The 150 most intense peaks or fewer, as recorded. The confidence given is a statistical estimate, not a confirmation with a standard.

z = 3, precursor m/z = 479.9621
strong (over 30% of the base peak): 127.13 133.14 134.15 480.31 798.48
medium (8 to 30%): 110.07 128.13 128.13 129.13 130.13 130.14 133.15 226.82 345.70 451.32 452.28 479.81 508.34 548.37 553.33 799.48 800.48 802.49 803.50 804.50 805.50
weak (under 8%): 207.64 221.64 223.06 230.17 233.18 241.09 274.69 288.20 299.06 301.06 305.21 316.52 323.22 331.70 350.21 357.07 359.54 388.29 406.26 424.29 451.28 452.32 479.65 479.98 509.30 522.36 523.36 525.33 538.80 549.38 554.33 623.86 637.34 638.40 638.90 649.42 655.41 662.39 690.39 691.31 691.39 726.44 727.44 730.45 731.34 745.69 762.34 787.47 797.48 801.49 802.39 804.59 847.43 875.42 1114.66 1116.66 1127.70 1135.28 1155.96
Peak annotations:
451.32  y1
548.37  y2
274.69  y2^2
649.42  y3
406.26  b1
553.33  b2
690.39  b3
345.70  b3^2
525.33  a2
662.39  a3
110.07  imm(H)
305.21  tag ion
127.13  reporter ion
128.13  reporter ion
128.13  reporter ion
129.13  reporter ion
130.13  reporter ion
130.14  reporter ion
133.14  reporter ion
133.15  reporter ion
134.15  reporter ion
452.32  y1 13C
554.33  b2 13C
691.39  b3 13C
Candidate: [TMTpro]-TFHVTPK[TMTpro]
Probability correct: 0.95
PTMs: a TMTpro tag on the N-terminus and a TMTpro tag on K7
Chemical formula: C55[13C]14H110N12[15N]4O16
Intensity explained: 46%
Bond coverage: 6 of 6
Organism: Bdellovibrio bacteriovorus
Observed mass: 1436.864 Da
Order taken from the database: none

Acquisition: This one is from Bdellovibrio bacteriovorus HD100. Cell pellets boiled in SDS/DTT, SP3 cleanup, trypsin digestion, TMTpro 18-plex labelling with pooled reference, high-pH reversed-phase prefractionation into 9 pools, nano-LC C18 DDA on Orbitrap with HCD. Recorded for this sample: strain: HD100 and K-12 MG1655; material: cell pellet; genotype: wild type; medium: Ca/HEPES buffer. The peptides come from proteins digested with trypsin. Analysis was carried out on Orbitrap Fusion Lumos.